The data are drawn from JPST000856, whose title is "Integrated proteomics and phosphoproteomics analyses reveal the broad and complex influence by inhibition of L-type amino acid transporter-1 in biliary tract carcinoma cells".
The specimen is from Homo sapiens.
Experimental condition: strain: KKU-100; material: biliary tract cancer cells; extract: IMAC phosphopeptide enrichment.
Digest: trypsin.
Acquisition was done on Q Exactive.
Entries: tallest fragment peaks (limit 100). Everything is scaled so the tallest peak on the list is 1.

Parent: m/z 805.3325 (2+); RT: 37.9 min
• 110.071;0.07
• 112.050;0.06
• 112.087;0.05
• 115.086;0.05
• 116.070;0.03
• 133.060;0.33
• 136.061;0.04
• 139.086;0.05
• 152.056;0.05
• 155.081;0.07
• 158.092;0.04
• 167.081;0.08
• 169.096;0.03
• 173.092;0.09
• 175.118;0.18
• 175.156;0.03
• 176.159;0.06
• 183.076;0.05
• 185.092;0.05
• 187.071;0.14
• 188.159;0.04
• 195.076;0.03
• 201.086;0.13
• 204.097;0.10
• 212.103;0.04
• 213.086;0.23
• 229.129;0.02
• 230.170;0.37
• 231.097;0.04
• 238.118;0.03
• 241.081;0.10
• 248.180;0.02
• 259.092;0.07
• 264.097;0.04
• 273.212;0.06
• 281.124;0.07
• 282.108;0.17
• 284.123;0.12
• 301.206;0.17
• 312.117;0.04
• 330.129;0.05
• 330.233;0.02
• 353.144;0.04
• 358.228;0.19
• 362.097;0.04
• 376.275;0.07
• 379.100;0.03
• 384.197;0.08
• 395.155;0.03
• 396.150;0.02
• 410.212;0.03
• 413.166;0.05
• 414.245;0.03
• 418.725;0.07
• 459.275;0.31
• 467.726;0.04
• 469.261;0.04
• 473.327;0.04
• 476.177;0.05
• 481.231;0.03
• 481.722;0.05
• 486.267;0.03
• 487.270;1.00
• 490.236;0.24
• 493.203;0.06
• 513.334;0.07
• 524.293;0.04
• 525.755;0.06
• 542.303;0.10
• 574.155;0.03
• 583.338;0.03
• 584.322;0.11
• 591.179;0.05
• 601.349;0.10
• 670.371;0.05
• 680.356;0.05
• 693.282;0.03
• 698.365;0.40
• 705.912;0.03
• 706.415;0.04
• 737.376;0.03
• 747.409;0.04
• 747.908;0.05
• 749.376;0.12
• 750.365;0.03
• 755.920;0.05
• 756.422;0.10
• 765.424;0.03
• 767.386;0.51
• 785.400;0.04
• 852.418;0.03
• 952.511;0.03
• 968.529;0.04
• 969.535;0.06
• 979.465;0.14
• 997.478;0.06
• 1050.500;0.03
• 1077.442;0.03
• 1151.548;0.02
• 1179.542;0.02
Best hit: [+229.1629]-AGEPNS[+79.9663]PDAEEAN [confident, 99%]
Modifications: a TMT 6/10/11-plex tag on the N-terminus and phosphorylation on S6 | Theoretical neutral mass: 1608.6508 Da | Matched intensity: 60% | Bond coverage: 8 of 12 | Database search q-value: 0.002 | Precursor neutral mass: 1608.650 Da | Peptide ends: one end was not made by the enzyme
Peak assignments: y1 at 133.060, int(AE-CO) at 173.092, int(AE-H2O) at 183.076, int(PD-CO) at 185.092, y2-NH3 at 187.071, int(AE) at 201.086, y2 at 204.097, int(PN) at 212.103, int(PD) at 213.086, whole tag at 230.170, int(EE-CO) at 231.097, int(EE-H2O) at 241.081, int(EE) at 259.092, a1 at 273.212, int(GEP) at 284.123, b1 at 301.206, int(AEE-H2O) at 312.117, int(AEE) at 330.129, a2 at 330.233, b2 at 358.228, int(PNS[+79.9663]) at 379.100, int(PDAE) at 413.166, a3 at 459.275, b3-H2O at 469.261, b3 at 487.270, b4 at 584.322, int(PNS[+79.9663]PD) at 591.179, a5 at 670.371, b5-H2O at 680.356, b5 at 698.365, b6-H3PO4 at 767.386, b8-H3PO4 at 979.465, b9-H3PO4 at 1050.500, b8 at 1077.442, b10-H3PO4 at 1179.542